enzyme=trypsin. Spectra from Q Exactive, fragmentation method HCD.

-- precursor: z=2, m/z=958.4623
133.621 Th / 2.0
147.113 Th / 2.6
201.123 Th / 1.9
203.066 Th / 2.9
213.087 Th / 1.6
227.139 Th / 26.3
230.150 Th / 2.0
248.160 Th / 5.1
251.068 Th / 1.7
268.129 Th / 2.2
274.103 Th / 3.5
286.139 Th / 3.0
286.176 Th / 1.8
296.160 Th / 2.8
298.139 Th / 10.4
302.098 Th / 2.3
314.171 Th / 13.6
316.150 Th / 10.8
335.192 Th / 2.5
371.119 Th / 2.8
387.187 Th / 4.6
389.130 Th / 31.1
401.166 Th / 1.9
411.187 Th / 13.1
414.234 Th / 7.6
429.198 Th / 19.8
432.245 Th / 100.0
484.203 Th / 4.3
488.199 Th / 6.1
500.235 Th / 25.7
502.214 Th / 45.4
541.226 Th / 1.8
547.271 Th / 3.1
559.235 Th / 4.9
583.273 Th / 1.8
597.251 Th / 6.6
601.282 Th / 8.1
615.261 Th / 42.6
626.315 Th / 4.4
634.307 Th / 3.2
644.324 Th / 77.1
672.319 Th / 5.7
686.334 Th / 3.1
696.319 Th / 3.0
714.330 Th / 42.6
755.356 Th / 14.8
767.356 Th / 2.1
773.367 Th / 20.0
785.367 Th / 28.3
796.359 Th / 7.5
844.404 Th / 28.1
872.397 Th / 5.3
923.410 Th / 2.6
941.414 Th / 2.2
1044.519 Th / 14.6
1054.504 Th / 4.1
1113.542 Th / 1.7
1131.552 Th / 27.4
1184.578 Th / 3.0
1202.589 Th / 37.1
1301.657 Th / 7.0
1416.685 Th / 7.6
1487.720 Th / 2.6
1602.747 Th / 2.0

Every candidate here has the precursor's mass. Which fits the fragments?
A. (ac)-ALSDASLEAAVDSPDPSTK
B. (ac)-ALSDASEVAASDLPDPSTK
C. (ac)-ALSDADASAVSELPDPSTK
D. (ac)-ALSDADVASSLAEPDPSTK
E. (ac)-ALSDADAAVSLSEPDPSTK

(ac)-ALSDADVASSLAEPDPSTK, choice D. The b and y ions that match come to 13 for A, 13 for B, 15 for C, 23 for D and 16 for E.

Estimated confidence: very high, 99%
Fragment ions:
- 147.113: y1
- 248.160: y2
- 335.192: y3
- 432.245: y4
- 547.271: y5
- 644.324: y6
- 773.367: y7
- 844.404: y8
- 1044.519: y10
- 1131.552: y11
- 1202.589: y12
- 1301.657: y13
- 1416.685: y14
- 1487.720: y15
- 1602.747: y16
- 227.139: b2
- 314.171: b3
- 429.198: b4
- 500.235: b5
- 615.261: b6
- 714.330: b7
- 785.367: b8
- 872.397: b9
- 230.150: y2-18
- 414.234: y4-18
- 626.315: y6-18
- 755.356: y7-18
- 1113.542: y11-18
- 1184.578: y12-18
- 296.160: b3-18
- 411.187: b4-18
- 597.251: b6-18
- 696.319: b7-18
- 767.356: b8-18
- 941.414: b10-18
- 1054.504: b11-18
- 286.176: a3
- 686.334: a7
- 201.123: LS internal
- 203.066: SD internal
- 213.087: PD internal
- 274.103: SDA internal
- 286.139: ADV internal
- 298.139: AEP internal
- 302.098: DAD internal
- 316.150: LSD internal
- 387.187: LSDA internal
- 389.130: SDAD internal
- 401.166: DADV internal